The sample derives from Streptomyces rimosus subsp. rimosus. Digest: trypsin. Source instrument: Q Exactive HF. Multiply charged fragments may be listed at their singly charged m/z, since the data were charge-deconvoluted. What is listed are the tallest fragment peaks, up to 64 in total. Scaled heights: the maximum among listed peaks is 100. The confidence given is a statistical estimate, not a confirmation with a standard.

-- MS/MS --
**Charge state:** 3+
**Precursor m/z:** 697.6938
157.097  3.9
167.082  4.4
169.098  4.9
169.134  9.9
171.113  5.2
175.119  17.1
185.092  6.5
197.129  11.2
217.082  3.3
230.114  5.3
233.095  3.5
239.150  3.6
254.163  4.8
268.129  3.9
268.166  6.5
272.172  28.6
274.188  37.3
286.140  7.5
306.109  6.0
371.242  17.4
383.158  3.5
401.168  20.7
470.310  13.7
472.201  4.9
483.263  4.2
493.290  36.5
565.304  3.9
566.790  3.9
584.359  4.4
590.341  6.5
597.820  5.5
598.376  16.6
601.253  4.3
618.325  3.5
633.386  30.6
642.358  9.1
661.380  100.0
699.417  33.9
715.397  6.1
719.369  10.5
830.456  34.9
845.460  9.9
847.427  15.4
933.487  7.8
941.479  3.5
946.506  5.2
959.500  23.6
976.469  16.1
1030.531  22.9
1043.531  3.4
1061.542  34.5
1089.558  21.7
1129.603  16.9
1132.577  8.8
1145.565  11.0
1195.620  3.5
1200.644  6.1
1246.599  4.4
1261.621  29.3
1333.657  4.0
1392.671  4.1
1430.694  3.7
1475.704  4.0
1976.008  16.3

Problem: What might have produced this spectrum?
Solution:
1. RPAPAPAPSTDAEMTQVVRP (prob. 99%)

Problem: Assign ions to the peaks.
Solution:
  272.172 y2
  371.242 y3
  470.310 y4
  598.376 y5
  699.417 y6
  830.456 y7
  959.500 y8
  1030.531 y9
  1145.565 y10
  1246.599 y11
  1333.657 y12
  1430.694 y13
  254.163 b2
  493.290 b5
  590.341 b6
  661.380 b7
  845.460 b9
  946.506 b10
  1061.542 b11
  1132.577 b12
  566.790 b12^2
  1261.621 b13
  1392.671 b14
  1976.008 b19
  941.479 y8-H2O
  1043.531 b11-H2O
  1475.704 b15-H2O
  633.386 a7
  157.097 internal PS-CO
  167.082 internal PS-H2O
  169.098 internal PA
  185.092 internal PS
  217.082 internal TD
  230.114 internal TQ
  233.095 internal MT
  268.129 internal PST-H2O
  286.140 internal PST
  401.168 internal PSTD

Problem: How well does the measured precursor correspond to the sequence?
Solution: theoretical_mz=697.6932; error=+0.8 ppm.

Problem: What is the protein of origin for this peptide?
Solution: Lipid II flippase FtsW (ftsW2, A0ABY3Z266), residues 446 to 465.

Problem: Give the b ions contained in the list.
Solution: b2, b5, b6, b7, b9, b10, b11, b12, b13, b14 and b19.